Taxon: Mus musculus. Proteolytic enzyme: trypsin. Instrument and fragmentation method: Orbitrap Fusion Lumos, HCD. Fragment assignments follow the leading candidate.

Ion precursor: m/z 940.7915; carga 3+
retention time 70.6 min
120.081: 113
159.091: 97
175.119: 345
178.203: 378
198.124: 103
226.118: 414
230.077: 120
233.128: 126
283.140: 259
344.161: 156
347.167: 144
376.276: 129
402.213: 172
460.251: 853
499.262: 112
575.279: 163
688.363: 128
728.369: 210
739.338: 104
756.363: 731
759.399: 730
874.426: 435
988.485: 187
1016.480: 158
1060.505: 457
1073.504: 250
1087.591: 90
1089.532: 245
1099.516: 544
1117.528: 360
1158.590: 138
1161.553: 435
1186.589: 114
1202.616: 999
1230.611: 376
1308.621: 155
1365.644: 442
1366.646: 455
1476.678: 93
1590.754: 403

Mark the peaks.
175.119 is y1 +R; 347.167 is y3 +GD; 460.251 is y4 +L; 575.279 is y5 +D; 688.363 is y6 +L; 759.399 is y7 +A; 874.426 is y8 +D; 1060.505 is y9 +W; 1161.553 is y10 +T; 1308.621 is y11 +F; 1365.644 is y12 +G; 1590.754 is y14 +PQ; 230.077 is b2 +DN; 499.262 is b4 +IR; 756.363 is b6 +QE; 1016.480 is b8 +PY; 1117.528 is b9 +T; 1230.611 is b10 +L; 728.369 is b12^2+ +PQ; 1476.678 is y13-NH3; 739.338 is b6-NH3; 1099.516 is b9-H2O; 988.485 is a8; 1089.532 is a9; 1202.616 is a10; 198.124 is internal-PQ-CO; 226.118 is internal-PQ; 283.140 is internal-PQG; 120.081 is F immonium; 159.091 is W immonium; 1366.646 is y12 isotope

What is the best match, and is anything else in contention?
DNIRQEPYTLPQGFTWDALDLGDR, probability 0.99

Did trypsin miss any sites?
1 (after R4).

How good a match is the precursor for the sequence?
The m/z calculates to 940.7911, so the error is +0.4 ppm.